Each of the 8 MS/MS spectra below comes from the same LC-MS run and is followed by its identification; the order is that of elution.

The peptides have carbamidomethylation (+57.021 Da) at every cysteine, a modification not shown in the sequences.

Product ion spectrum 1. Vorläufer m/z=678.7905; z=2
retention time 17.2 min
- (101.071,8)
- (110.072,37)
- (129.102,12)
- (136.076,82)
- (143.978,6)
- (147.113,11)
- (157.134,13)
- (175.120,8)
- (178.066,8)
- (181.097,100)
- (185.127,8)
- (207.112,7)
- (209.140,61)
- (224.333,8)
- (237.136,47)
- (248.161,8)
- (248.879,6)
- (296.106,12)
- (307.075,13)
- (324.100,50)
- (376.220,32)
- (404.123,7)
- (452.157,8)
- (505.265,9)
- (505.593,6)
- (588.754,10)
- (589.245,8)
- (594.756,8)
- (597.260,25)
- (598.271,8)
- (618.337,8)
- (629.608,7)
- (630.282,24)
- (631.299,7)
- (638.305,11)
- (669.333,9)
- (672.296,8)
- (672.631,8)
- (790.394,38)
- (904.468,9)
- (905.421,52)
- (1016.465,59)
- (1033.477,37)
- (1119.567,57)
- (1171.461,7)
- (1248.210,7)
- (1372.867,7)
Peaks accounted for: 101.071 [imm. Q] | 129.102 [y(1)-H2O] | 136.076 [imm. Y] | 147.113 [y(1)] | 248.161 [y(2)] | 296.106 [a(2)] | 324.100 [b(2)] | 376.220 [y(4)] | 404.123 [internal CQD] | 452.157 [b(3)] | 505.265 [y(5)] | 588.754 [y(11)-NH3++] | 597.260 [y(11)++] | 618.337 [y(6)] | 790.394 [y(8)] | 905.421 [y(9)] | 1016.465 [y(10)-NH3] | 1033.477 [y(10)]
Top candidate: YCQDGDIEGATK (99%)
Measured neutral mass: 1355.566 Da
Stretches of unproven order: G5-D6, G9-A10

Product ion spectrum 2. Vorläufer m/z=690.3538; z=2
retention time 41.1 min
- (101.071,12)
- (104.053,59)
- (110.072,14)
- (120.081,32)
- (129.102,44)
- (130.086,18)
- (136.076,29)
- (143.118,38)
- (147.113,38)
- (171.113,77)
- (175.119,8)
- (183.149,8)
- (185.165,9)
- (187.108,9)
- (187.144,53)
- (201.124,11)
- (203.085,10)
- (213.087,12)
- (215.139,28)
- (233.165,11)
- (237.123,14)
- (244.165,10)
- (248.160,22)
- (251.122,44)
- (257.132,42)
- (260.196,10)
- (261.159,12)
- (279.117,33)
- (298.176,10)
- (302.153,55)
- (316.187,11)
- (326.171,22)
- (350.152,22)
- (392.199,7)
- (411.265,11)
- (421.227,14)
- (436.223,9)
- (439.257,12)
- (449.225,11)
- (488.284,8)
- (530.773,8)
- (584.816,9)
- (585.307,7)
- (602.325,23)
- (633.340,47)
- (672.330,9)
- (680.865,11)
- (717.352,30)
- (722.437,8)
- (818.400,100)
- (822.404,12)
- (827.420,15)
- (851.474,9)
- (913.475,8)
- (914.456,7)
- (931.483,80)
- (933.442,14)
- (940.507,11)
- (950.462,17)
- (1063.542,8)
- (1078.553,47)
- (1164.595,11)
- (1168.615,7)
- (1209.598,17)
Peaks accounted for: 104.053 [imm. M] | 120.081 [imm. F] | 129.102 [y(1)-H2O] | 130.086 [y(1)-NH3] | 143.118 [a(2)] | 147.113 [y(1)] | 171.113 [b(2)] | 187.144 [internal LT-CO] | 203.085 [internal AM] | 215.139 [internal LT] | 233.165 [internal FL-CO] | 251.122 [internal MF-CO] | 260.196 [y(2)] | 261.159 [internal FL] | 279.117 [internal MF] | 302.153 [b(3)] | 350.152 [internal AMF] | 392.199 [internal MFL] | 421.227 [a(4)] | 449.225 [b(4)] | 488.284 [y(4)] | 530.773 [y(9)-H2O++] | 602.325 [y(5)] | 717.352 [y(6)] | 818.400 [y(7)] | 913.475 [y(8)-H2O] | 914.456 [y(8)-NH3] | 931.483 [y(8)] | 1078.553 [y(9)] | 1209.598 [y(10)]
Top candidate: VAMFLTDNNNIK (99%)
Measured neutral mass: 1378.693 Da
Stretches of unproven order: V1-A2

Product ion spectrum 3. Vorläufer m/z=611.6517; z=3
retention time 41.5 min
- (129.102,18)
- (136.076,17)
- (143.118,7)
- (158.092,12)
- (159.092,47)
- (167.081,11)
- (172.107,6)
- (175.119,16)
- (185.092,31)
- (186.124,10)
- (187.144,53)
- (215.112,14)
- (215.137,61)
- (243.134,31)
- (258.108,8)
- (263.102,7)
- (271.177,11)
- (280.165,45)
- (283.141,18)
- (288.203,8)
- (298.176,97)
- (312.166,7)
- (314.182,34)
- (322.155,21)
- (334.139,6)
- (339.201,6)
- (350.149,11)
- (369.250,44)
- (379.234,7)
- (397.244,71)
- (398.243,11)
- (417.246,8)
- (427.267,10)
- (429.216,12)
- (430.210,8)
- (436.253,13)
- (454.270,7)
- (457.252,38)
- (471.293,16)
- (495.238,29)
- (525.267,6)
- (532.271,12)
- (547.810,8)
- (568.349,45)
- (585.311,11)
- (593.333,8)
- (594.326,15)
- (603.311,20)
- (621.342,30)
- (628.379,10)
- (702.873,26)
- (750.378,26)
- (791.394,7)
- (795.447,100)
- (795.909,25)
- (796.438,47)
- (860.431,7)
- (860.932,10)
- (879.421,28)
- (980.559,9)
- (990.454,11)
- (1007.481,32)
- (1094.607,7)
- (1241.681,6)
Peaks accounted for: 136.076 [imm. Y] | 158.092 [y(1)-NH3] | 159.092 [imm. W] | 175.119 [y(1)] | 215.137 [a(2)] | 243.134 [b(2)] | 283.141 [internal PAN] | 339.201 [internal PIQ] | 429.216 [b(3)] | 436.253 [internal PIQP] | 457.252 [y(4)] | 547.810 [y(10)++] | 585.311 [y(5)] | 621.342 [y(11)++] | 702.873 [y(12)++] | 795.447 [y(7)] | 795.909 [y(13)++] | 860.431 [y(14)++] | 860.932 [y(14)++ isotope] | 980.559 [y(9)] | 1094.607 [y(10)] | 1241.681 [y(11)]
Top candidate: IEWYFNGKPIQPANR (99%)
Measured neutral mass: 1831.933 Da
Stretches of unproven order: G7-K8, P9-I10, P12-N14

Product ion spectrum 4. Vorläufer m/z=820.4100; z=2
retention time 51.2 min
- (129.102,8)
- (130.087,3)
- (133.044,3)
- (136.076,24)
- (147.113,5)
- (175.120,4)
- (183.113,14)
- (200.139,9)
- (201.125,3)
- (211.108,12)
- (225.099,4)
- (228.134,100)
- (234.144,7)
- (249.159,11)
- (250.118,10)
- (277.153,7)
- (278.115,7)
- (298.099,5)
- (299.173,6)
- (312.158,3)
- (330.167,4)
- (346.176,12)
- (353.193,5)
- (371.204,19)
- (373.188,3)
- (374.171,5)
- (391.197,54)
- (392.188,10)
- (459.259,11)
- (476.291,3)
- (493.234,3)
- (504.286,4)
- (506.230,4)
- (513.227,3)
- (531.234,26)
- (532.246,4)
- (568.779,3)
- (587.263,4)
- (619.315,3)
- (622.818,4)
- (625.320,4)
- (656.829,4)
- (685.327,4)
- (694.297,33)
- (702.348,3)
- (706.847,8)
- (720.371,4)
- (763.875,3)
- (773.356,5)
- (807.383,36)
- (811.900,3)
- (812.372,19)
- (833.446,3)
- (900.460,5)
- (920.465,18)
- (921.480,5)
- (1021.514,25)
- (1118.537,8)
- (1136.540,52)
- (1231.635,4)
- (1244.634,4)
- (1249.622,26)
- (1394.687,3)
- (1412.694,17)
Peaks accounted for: 129.102 [y(1)-H2O] | 130.087 [y(1)-NH3] | 133.044 [imm. C(cam)] | 136.076 [imm. Y] | 147.113 [y(1)] | 200.139 [a(2)] | 211.108 [b(2)-NH3] | 225.099 [internal HS] | 228.134 [b(2)] | 234.144 [y(2)] | 249.159 [internal YL-CO] | 250.118 [internal NY-CO] | 277.153 [internal YL] | 278.115 [internal NY] | 298.099 [internal CH] | 312.158 [internal LDT-H2O] | 330.167 [internal LDT] | 353.193 [y(3)-H2O] | 371.204 [y(3)] | 373.188 [b(3)-H2O] | 374.171 [b(3)-NH3] | 391.197 [b(3)] | 504.286 [b(4)] | 513.227 [y(4)-H2O] | 531.234 [y(4)] | 568.779 [y(9)++] | 619.315 [b(5)] | 625.320 [y(10)++] | 694.297 [y(5)] | 702.348 [b(6)-H2O] | 706.847 [y(11)++] | 763.875 [y(12)++] | 807.383 [y(6)] | 811.900 [p-NH3++] | 833.446 [b(7)] | 920.465 [y(7)] | 1021.514 [y(8)] | 1118.537 [y(9)-H2O] | 1136.540 [y(9)] | 1249.622 [y(10)] | 1394.687 [y(11)-H2O] | 1412.694 [y(11)]
Top candidate: LNYLDTLLYCHSK (99%)
Measured neutral mass: 1638.805 Da
Stretches of unproven order: none

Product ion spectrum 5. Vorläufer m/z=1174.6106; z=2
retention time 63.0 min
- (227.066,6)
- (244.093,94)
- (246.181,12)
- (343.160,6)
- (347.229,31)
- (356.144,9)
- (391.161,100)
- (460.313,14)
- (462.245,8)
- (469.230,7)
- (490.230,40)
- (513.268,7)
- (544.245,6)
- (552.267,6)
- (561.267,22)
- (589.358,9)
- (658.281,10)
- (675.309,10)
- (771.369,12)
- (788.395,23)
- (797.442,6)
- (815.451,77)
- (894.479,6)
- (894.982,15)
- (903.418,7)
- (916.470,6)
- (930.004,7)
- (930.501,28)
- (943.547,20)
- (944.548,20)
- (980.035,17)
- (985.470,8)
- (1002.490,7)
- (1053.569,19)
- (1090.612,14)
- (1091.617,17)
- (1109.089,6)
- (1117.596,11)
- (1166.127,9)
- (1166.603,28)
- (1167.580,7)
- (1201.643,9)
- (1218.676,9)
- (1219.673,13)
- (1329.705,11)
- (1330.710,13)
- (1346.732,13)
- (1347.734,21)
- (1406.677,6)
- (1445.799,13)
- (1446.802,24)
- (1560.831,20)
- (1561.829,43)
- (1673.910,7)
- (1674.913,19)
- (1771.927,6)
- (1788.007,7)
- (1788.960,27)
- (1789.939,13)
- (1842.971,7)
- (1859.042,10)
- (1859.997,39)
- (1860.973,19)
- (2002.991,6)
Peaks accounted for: 227.066 [b(2)-NH3] | 244.093 [b(2)] | 246.181 [y(2)] | 343.160 [internal NLD] | 347.229 [y(3)] | 356.144 [internal PEE] | 391.161 [b(3)] | 460.313 [y(4)] | 469.230 [internal PEEI] | 490.230 [b(4)] | 544.245 [b(5)-NH3] | 561.267 [b(5)] | 589.358 [y(5)] | 658.281 [b(6)-NH3] | 675.309 [b(6)] | 771.369 [b(7)-NH3] | 788.395 [b(7)] | 797.442 [y(7)-H2O] | 815.451 [y(7)] | 894.479 [y(15)++] | 903.418 [b(8)] | 930.004 [y(16)++] | 943.547 [y(8)] | 944.548 [y(8) isotope] | 985.470 [b(9)-NH3] | 1002.490 [b(9)] | 1090.612 [y(9)] | 1091.617 [y(9) isotope] | 1201.643 [y(10)-NH3] | 1218.676 [y(10)] | 1219.673 [y(10) isotope] | 1329.705 [y(11)-NH3] | 1330.710 [y(11)-NH3 isotope] | 1346.732 [y(11)] | 1347.734 [y(11) isotope] | 1445.799 [y(12)] | 1560.831 [y(13)] | 1673.910 [y(14)]
Top candidate: DQFVANLDVQQFKPEEITVK (99%)
Measured neutral mass: 2347.207 Da
Stretches of unproven order: D1-Q2, P14-E15, V19-K20

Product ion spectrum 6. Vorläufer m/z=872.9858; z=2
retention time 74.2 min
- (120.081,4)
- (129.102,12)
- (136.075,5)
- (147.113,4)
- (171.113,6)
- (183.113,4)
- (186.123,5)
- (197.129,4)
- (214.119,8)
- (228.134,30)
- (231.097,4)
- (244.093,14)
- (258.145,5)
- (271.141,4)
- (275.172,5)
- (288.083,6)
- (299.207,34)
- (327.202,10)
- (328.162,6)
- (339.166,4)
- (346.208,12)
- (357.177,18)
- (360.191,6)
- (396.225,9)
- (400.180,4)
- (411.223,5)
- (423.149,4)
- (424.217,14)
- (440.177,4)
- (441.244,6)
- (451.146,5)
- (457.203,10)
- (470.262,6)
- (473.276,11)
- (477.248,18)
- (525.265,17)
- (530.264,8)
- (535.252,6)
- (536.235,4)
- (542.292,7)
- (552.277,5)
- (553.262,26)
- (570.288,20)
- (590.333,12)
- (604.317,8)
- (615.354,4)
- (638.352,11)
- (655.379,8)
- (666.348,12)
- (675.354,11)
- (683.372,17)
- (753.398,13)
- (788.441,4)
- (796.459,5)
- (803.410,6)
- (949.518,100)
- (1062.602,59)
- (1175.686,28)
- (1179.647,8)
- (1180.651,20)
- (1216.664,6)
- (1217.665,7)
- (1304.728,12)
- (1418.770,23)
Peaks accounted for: 129.102 [y(1)-H2O] | 136.075 [imm. Y] | 147.113 [y(1)] | 171.113 [b(2)] | 186.123 [internal VN-CO] | 197.129 [internal PV] | 214.119 [internal VN] | 228.134 [b(3)] | 244.093 [internal NE] | 258.145 [y(2)-NH3] | 271.141 [internal GVN] | 275.172 [y(2)] | 299.207 [a(4)] | 327.202 [b(4)] | 328.162 [internal GGVN] | 339.166 [internal NEI-H2O] | 346.208 [y(3)] | 357.177 [internal NEI] | 360.191 [internal PVY] | 400.180 [internal GVNE] | 424.217 [b(5)-NH3] | 441.244 [b(5)] | 470.262 [internal NEIL] | 473.276 [internal LPVY] | 477.248 [y(4)] | 542.292 [a(6)] | 552.277 [b(6)-H2O] | 553.262 [b(6)-NH3] | 570.288 [b(6)] | 590.333 [y(5)] | 604.317 [internal PVYLM] | 655.379 [a(7)] | 666.348 [b(7)-NH3] | 675.354 [internal PVYLMA] | 683.372 [b(7)] | 753.398 [y(6)] | 796.459 [b(8)] | 949.518 [y(8)] | 1062.602 [y(9)] | 1175.686 [y(10)] | 1304.728 [y(11)] | 1418.770 [y(12)]
Top candidate: IGGVNEILPVYLMAQK (99%)
Measured neutral mass: 1743.957 Da
Stretches of unproven order: I1-G2, P9-V10

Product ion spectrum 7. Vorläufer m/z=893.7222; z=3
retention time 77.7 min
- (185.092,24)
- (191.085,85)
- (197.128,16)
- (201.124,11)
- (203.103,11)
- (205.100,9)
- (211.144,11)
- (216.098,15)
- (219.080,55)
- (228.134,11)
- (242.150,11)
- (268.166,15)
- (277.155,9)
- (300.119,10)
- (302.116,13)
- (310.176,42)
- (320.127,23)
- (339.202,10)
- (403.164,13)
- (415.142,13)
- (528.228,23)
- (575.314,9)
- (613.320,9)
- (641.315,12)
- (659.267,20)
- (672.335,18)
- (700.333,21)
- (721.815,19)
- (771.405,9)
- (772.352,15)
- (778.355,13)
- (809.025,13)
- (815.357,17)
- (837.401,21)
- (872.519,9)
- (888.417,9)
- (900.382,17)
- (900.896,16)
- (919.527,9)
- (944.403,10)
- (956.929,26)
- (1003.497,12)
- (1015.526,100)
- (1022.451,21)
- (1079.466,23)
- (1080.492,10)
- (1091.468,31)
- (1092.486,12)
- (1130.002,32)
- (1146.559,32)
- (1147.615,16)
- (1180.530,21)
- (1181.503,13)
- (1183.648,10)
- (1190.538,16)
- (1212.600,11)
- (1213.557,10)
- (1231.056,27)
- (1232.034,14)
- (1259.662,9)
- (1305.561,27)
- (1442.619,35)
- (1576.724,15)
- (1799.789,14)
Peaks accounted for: 185.092 [internal TT-H2O] | 191.085 [a(2)] | 203.103 [internal TT] | 216.098 [internal TN] | 219.080 [b(2)] | 302.116 [b(3)-H2O] | 310.176 [y(2)] | 320.127 [b(3)] | 403.164 [b(4)-H2O] | 700.333 [y(5)] | 721.815 [y(11)++] | 778.355 [y(12)++] | 815.357 [y(6)] | 900.382 [y(14)++] | 944.403 [y(7)] | 956.929 [y(15)++] | 1022.451 [y(16)++] | 1079.466 [y(17)++] | 1091.468 [y(8)] | 1130.002 [y(18)++] | 1180.530 [y(19)++] | 1190.538 [y(9)] | 1231.056 [y(20)++] | 1305.561 [y(10)] | 1442.619 [y(11)] | 1799.789 [y(14)]
Top candidate: SMTTTNMIDEIHDVFEDNFEYK (99%)
Measured neutral mass: 2678.145 Da
Stretches of unproven order: S1-M2, D9-E10, N18-E20, Y21-K22
Probably co-isolated: LPSDDLMPFVGFGTYK [z=2] - 211.144 [b(2)] | 528.228 [b(5)] | 641.315 [b(6)] | 672.335 [y(6)] | 771.405 [y(7)] | 772.352 [b(7)] | 1015.526 [y(9)] | 1146.559 [y(10)]

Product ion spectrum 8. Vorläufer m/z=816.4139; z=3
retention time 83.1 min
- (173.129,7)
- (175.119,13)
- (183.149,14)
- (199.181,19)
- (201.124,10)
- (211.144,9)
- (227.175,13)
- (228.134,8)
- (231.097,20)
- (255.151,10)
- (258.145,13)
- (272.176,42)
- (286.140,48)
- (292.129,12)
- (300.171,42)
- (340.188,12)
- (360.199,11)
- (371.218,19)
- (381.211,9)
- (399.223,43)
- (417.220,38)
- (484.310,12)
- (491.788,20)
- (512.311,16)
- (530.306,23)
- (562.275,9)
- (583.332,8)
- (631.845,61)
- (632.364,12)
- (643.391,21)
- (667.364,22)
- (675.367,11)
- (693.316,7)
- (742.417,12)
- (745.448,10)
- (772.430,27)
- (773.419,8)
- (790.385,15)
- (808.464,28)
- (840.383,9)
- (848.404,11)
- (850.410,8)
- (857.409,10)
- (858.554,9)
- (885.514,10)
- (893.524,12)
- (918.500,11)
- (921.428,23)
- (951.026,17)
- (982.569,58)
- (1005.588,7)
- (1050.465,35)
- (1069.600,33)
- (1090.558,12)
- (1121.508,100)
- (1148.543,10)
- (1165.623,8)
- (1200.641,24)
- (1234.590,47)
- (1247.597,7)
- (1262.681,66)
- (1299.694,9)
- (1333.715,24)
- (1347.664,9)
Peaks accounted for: 175.119 [y(1)] | 199.181 [a(2)] | 227.175 [b(2)] | 228.134 [internal IGG] | 340.188 [internal PIE] | 360.199 [y(4)] | 417.220 [y(5)] | 491.788 [y(10)++] | 530.306 [y(6)] | 643.391 [y(7)] | 772.430 [y(8)] | 840.383 [b(7)-NH3] | 857.409 [b(7)] | 885.514 [y(9)] | 982.569 [y(10)] | 1069.600 [y(11)] | 1148.543 [b(9)] | 1200.641 [y(12)] | 1247.597 [b(10)]
Top candidate: ILNNESWYQVMSPIELIGGAGR (90%)
Measured neutral mass: 2446.220 Da
Stretches of unproven order: N3-W7, Y8-Q9, G19-G21

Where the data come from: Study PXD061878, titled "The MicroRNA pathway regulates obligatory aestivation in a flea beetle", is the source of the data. The sample originates from Psylliodes chrysocephalus. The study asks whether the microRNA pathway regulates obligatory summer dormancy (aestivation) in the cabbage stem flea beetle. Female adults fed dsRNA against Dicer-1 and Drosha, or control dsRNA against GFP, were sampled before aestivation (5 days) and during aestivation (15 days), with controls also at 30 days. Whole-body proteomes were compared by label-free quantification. Recorded for this sample: material: whole body, adult females (pool of 4). Enzymatic digestion was performed using trypsin. Fragment spectra were generated by HCD and measured on Q Exactive.